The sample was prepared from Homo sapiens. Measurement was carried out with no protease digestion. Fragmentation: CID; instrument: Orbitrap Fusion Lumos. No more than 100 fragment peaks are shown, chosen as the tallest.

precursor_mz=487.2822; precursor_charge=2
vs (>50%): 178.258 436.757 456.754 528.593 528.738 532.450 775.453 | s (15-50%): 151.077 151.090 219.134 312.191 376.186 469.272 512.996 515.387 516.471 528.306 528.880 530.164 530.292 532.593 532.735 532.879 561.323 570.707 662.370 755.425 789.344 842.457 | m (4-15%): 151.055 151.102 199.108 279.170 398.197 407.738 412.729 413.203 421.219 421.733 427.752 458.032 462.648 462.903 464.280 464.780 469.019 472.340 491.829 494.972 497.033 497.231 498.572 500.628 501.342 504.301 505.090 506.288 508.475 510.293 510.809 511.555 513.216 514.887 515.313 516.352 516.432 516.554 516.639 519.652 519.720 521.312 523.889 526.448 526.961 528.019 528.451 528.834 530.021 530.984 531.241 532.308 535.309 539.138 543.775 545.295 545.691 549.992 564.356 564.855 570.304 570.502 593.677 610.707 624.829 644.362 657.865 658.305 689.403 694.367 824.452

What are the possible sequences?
{"TPLTKDVSL": "near certain, 99%"}

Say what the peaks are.
  199.108 b2
  219.134 y2
  312.191 b3
  412.729 b8-H2O^2
  421.733 b8^2
  427.752 y8-H2O^2
  436.757 y8^2
  561.323 y5
  644.362 y6-H2O
  662.370 y6
  755.425 b7
  775.453 y7
  824.452 b8-H2O
  842.457 b8

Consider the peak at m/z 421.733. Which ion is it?
That peak, m/z 421.733, is b8^2: the first 8 residues (TPLTKDVS), charge 2+.

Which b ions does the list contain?
b2, b3, b7 and b8.

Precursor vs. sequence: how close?
Calculated m/z: 487.2819; error: +0.7 ppm.